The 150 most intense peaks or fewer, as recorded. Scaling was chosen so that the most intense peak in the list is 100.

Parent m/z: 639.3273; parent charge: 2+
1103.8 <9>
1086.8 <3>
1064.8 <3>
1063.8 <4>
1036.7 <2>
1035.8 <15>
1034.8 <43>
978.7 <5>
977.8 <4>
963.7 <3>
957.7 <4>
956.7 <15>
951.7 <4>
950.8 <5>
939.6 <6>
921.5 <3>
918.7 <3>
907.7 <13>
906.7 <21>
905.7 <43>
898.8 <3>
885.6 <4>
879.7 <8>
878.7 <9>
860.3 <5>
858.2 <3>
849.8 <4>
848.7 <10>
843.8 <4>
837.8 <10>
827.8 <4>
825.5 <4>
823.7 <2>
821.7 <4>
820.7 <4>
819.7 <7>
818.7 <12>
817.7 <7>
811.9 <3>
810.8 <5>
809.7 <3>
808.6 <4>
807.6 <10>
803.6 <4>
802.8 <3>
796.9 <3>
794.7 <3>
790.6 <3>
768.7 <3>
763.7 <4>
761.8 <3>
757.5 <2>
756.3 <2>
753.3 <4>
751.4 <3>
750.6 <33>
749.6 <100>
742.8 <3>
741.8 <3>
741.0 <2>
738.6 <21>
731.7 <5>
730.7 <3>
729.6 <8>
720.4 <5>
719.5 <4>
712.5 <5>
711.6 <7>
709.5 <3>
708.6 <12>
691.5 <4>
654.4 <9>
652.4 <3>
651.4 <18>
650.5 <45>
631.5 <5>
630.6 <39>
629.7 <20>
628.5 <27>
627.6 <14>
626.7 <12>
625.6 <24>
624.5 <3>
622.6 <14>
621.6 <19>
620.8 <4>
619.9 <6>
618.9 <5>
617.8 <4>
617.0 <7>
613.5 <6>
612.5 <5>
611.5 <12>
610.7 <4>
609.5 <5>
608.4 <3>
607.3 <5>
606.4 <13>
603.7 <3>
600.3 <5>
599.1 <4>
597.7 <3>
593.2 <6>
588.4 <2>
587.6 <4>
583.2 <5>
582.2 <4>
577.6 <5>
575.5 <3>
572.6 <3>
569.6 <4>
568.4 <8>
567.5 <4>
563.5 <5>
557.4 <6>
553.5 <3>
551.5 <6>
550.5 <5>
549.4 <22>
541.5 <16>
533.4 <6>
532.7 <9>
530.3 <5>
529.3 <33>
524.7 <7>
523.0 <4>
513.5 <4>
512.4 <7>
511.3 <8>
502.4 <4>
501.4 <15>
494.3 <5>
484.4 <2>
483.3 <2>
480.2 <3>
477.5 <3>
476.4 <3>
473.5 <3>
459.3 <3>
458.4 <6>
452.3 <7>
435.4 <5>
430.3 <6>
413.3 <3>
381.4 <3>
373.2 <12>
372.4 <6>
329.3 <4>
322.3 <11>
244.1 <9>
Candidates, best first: {"NEEGVVTNLFR": "99%"}
Mods: none; Calculated monoisotopic mass: 1276.6412 Da; Precursor error: -0.9 ppm; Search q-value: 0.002; Protein match: ferredoxin--NADP(+) reductase (SELMODRAFT_25109, D8TAT5); Residues: 5-15; Order not fixed by the main ion series: N1-E2
Ions assigned: y6 749.6, y5 650.5, y9 1034.8, y8 905.7, parent-H2O++ 630.6, b5 529.3, y6 isotope 750.6, b6 628.5, y4 549.4, y8 isotope 906.7, y5 isotope 651.4, y9 isotope 1035.8, b9 956.7, a5 501.4, b3 373.2, b6-NH3 611.5, y2 322.3, y7 848.7, b10 1103.8, b5-H2O 511.3, b7 729.6, b9-NH3 939.6, b4 430.3, y3 435.4, y4 isotope 550.5, b5 isotope 530.3, b6-NH3 isotope 612.5, b9 isotope 957.7, y7 isotope 849.8, b4-NH3 413.3, b7 isotope 730.7

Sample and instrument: The sample analysed here came from Selaginella moellendorffii. Experimental condition: run type: fraction series; material: green tissue; extract: native protein extract, size exclusion chromatography; fraction: SEC fraction 05. Protein cleavage by trypsin. The mass spectrometer used for acquisition was Orbitrap Fusion Lumos. Low-resolution MS/MS; allow 0.5 m/z on fragment masses.